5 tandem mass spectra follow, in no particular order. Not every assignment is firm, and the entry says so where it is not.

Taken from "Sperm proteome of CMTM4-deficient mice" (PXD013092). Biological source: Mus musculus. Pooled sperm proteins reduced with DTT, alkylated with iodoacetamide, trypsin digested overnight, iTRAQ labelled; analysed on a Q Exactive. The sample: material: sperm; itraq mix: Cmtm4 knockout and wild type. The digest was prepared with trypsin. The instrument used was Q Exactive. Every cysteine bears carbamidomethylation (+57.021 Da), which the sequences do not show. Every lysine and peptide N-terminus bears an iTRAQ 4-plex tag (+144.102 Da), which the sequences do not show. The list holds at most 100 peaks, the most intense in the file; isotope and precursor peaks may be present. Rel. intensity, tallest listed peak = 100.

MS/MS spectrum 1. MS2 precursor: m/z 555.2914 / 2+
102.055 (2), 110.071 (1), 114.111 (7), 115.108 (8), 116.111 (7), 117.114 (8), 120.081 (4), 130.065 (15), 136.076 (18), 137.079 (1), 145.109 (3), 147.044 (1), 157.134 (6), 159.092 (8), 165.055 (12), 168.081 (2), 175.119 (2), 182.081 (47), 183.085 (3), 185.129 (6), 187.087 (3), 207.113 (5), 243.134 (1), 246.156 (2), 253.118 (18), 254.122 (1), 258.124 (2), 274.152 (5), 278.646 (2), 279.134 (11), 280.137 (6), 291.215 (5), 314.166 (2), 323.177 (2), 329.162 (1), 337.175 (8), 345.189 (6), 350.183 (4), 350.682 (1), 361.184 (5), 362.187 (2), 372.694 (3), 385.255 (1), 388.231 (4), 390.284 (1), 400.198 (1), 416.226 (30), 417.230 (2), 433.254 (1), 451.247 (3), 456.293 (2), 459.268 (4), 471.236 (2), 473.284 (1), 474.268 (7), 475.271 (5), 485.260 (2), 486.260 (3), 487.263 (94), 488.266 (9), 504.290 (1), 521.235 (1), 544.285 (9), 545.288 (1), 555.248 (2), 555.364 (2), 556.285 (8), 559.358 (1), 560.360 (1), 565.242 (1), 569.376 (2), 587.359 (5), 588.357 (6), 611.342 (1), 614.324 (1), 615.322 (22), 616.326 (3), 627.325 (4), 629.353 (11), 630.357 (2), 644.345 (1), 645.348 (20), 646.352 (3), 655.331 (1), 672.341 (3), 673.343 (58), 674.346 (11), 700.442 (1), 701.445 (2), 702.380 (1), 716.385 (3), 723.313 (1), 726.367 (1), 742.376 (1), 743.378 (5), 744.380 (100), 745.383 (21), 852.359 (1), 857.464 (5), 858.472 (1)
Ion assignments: 182.081 [y1 +Y], 253.118 [y2 +A], 274.152 [b1 +E], 345.189 [b2 +A], 416.226 [b3 +A], 487.263 [b4 +A], 673.343 [b5 +W], 744.380 [b6 +A], 857.464 [b7 +L], 655.331 [b5-H2O], 726.367 [b6-H2O], 246.156 [a1], 388.231 [a3], 459.268 [a4], 645.348 [a5], 716.385 [a6], 157.134 [internal-AL-CO], 185.129 [internal-AL], 258.124 [internal-AW], 329.162 [internal-AAW], 400.198 [internal-AAAW], 102.055 [imm(E)], 136.076 [imm(Y)], 159.092 [imm(W)], 145.109 [cleaved tag], 114.111 [reporter], 115.108 [reporter], 116.111 [reporter], 117.114 [reporter], 137.079 [imm(Y) M+1], 183.085 [y1 M+1], 254.122 [y2 M+1], 417.230 [b3 M+1], 488.266 [b4 M+1], 646.352 [a5 M+1], 674.346 [b5 M+1], 745.383 [b6 M+1], 858.472 [b7 M+1]
Possible sequences:
1. EAAAWALAY, probability 99%
Mass error: +0.7 ppm
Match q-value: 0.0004
Residues whose order the peaks leave open: none

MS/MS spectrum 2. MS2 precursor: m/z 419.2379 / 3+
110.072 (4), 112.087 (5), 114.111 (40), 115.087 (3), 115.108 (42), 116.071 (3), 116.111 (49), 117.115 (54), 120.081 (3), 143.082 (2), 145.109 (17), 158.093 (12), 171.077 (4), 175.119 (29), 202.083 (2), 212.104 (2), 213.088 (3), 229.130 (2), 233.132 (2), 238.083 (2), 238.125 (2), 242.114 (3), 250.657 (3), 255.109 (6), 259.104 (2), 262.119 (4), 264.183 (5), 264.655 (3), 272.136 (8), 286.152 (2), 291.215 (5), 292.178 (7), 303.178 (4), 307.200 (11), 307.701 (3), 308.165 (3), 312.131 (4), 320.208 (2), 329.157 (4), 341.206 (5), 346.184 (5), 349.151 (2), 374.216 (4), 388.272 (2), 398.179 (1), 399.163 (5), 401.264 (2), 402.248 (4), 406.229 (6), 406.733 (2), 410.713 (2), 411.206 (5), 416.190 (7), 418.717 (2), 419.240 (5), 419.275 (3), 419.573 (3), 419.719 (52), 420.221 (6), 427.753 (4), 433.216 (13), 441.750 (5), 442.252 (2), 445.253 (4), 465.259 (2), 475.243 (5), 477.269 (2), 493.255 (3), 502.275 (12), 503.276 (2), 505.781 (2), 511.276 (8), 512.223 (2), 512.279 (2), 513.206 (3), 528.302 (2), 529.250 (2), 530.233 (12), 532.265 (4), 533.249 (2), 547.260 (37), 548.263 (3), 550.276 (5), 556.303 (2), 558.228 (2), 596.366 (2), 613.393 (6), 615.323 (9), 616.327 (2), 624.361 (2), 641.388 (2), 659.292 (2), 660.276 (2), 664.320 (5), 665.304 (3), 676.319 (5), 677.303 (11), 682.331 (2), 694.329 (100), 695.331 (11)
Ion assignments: 175.119 [y1 +R], 303.178 [y3 +GA], 374.216 [y4 +A], 445.253 [y5 +A], 502.275 [y6 +G], 615.323 [y7 +P(ox)], 308.165 [y7(2+)], 528.302 [b4], 264.655 [b4(2+)], 641.388 [b5 +L], 406.229 [b7(2+) +P(ox)G], 441.750 [b8(2+) +A], 477.269 [b9(2+) +A], 505.781 [b10(2+) +G], 158.093 [y1-NH3], 229.130 [y2-NH3], 286.152 [y3-NH3], 341.206 [b2-NH3], 511.276 [b4-NH3], 624.361 [b5-NH3], 613.393 [a5], 419.240 [prec(3+)], 242.114 [internal-P(ox)GA], 112.087 [imm(R-NH3)], 145.109 [cleaved tag], 114.111 [reporter], 115.108 [reporter], 116.111 [reporter], 117.115 [reporter], 406.733 [b7(2+) M+1], 419.573 [prec(3+) M+1], 442.252 [b8(2+) M+1], 503.276 [y6 M+1], 512.279 [b4-NH3 M+1], 616.327 [y7 M+1]
Possible sequences:
1. GRP(ox)GLP(ox)GAAGAR, probability 75%

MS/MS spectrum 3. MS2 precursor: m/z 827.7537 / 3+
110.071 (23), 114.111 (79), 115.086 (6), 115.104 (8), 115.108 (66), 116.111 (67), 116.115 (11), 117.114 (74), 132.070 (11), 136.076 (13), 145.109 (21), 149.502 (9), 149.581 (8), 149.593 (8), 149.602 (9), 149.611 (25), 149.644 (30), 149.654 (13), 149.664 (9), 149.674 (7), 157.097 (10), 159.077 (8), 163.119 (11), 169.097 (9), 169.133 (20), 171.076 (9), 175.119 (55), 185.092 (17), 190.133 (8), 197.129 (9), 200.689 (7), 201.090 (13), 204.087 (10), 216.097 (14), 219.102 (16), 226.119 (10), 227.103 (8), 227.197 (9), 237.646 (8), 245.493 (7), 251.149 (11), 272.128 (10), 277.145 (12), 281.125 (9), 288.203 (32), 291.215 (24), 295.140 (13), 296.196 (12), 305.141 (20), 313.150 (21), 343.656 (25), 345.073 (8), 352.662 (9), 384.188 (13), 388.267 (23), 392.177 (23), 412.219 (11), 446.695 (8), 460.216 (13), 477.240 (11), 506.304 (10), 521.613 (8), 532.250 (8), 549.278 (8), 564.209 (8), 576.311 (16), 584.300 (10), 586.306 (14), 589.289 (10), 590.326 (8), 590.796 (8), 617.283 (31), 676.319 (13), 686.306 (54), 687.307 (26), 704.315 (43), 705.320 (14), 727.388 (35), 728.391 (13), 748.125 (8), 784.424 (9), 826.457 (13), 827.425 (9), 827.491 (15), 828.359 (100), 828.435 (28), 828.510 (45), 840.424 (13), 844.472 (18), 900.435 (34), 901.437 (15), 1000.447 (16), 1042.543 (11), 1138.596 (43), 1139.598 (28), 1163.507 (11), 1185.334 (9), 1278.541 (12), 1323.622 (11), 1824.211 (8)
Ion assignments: 175.119 [y1 +R], 477.240 [y4 +NST], 590.326 [y5 +L], 727.388 [y6 +H], 1138.596 [y10], 305.141 [b1 +C], 617.283 [b4 +SPQ], 704.315 [b5 +S], 900.435 [b7 +PV], 460.216 [y4-NH3], 686.306 [b5-H2O], 277.145 [a1], 589.289 [a4], 676.319 [a5], 827.425 [prec(3+)], 295.140 [internal-SPQ-H2O], 296.196 [internal-PVV], 313.150 [internal-SPQ], 412.219 [internal-QSPV], 549.278 [internal-PSQVH], 110.071 [imm(H)], 145.109 [cleaved tag], 114.111 [reporter], 115.104 [reporter], 115.108 [reporter], 116.111 [reporter], 116.115 [reporter], 117.114 [reporter], 687.307 [b5-H2O M+1], 705.320 [b5 M+1], 728.391 [y6 M+1], 901.437 [b7 M+1], 1139.598 [y10 M+1]
Possible sequences:
1. CSPQSPVVAGNTPSQVHLNSTR as its M+1 isotope, probability 90%
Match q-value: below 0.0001
Residues whose order the peaks leave open: S2-Q4, P6-V7, V8-T12, P13-V16, N19-T21

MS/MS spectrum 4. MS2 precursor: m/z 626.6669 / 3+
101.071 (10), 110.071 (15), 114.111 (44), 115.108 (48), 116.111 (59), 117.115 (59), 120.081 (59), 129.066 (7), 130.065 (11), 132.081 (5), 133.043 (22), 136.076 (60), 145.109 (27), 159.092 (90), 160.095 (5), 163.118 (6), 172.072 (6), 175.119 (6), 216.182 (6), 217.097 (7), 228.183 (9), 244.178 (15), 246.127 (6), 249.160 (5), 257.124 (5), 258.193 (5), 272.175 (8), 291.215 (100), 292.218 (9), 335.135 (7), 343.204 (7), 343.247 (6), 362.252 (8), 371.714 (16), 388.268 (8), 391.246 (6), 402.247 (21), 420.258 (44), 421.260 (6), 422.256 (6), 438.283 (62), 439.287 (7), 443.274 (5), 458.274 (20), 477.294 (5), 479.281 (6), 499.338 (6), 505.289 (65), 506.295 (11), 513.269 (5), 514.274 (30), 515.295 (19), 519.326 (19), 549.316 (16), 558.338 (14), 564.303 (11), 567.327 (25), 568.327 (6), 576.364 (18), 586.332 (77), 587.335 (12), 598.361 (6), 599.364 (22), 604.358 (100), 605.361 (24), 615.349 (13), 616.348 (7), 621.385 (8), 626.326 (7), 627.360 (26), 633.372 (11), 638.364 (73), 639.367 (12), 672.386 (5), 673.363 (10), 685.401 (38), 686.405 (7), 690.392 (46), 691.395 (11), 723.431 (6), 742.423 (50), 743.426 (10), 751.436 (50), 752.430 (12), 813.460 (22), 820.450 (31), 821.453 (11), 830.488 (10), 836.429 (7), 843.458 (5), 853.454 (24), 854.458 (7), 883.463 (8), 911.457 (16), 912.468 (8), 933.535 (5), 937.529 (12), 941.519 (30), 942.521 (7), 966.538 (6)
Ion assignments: 291.215 [y1 +K], 420.258 [y2 +E], 519.326 [y3 +V], 633.372 [y4 +N], 690.392 [y5 +G], 853.454 [y6 +Y], 966.538 [y7 +L], 244.178 [b1 +V], 391.246 [b2 +F], 505.289 [b3 +N], 604.358 [b4 +V], 911.457 [b6 +FC], 402.247 [y2-H2O], 672.386 [y5-H2O], 673.363 [y5-NH3], 836.429 [y6-NH3], 216.182 [a1], 477.294 [a3], 576.364 [a4], 883.463 [a6], 335.135 [internal-YGN], 120.081 [imm(F)], 133.043 [imm(C(cam))], 136.076 [imm(Y)], 145.109 [cleaved tag], 114.111 [reporter], 115.108 [reporter], 116.111 [reporter], 117.115 [reporter], 292.218 [y1 M+1], 421.260 [y2 M+1], 506.295 [b3 M+1], 605.361 [b4 M+1], 691.395 [y5 M+1], 854.458 [y6 M+1], 912.468 [b6 M+1]
Possible sequences:
1. VFNVFCLYGNVEK as its M+1 isotope, probability 99%
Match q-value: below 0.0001
Residues whose order the peaks leave open: F5-C6

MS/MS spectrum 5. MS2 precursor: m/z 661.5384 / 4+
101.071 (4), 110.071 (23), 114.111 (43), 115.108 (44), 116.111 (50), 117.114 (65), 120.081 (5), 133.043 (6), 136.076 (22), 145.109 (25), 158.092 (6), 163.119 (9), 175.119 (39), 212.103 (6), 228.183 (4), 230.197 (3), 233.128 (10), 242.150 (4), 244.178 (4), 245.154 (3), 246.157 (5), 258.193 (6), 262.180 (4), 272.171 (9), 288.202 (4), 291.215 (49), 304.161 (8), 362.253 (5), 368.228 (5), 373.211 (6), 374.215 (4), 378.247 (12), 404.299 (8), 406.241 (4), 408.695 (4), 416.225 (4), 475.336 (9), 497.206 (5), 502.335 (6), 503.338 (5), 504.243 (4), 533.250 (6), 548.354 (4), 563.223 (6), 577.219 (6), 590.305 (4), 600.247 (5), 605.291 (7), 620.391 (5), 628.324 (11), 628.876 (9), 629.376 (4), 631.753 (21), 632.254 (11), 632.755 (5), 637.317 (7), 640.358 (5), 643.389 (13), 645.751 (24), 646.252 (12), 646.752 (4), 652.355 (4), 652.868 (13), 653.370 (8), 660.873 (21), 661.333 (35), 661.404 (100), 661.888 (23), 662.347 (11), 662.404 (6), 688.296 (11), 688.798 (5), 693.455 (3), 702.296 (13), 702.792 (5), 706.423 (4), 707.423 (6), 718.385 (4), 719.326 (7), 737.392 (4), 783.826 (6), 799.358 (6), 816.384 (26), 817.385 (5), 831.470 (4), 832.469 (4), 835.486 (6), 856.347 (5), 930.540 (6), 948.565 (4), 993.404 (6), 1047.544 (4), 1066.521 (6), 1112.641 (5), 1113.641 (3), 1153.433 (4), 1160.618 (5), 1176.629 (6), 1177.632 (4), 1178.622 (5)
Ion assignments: 175.119 [y1 +R], 304.161 [y2 +E], 504.243 [y4 +AE], 605.291 [y5 +T], 719.326 [y6 +N], 816.384 [y7 +P], 408.695 [y7(2+)], 258.193 [b1 +I], 533.250 [b3 +CD], 856.347 [b5 +CY], 993.404 [b6 +H], 497.206 [b6(2+)], 1153.433 [b7 +C], 577.219 [b7(2+)], 645.751 [b8(2+) +H], 702.296 [b9(2+) +I], 783.826 [b10(2+) +Y], 158.092 [y1-NH3], 799.358 [y7-NH3], 230.197 [a1], 110.071 [imm(H)], 133.043 [imm(C(cam))], 136.076 [imm(Y)], 145.109 [cleaved tag], 114.111 [reporter], 115.108 [reporter], 116.111 [reporter], 117.114 [reporter], 646.252 [b8(2+) M+1], 646.752 [b8(2+) M+2], 702.792 [b9(2+) M+1], 817.385 [y7 M+1]
Possible sequences:
1. ICDCYHCHIYPYPNTAEER as its M+1 isotope, probability 99%
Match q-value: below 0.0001
Residues whose order the peaks leave open: C2-D3, C4-Y5, P11-Y12, A16-E17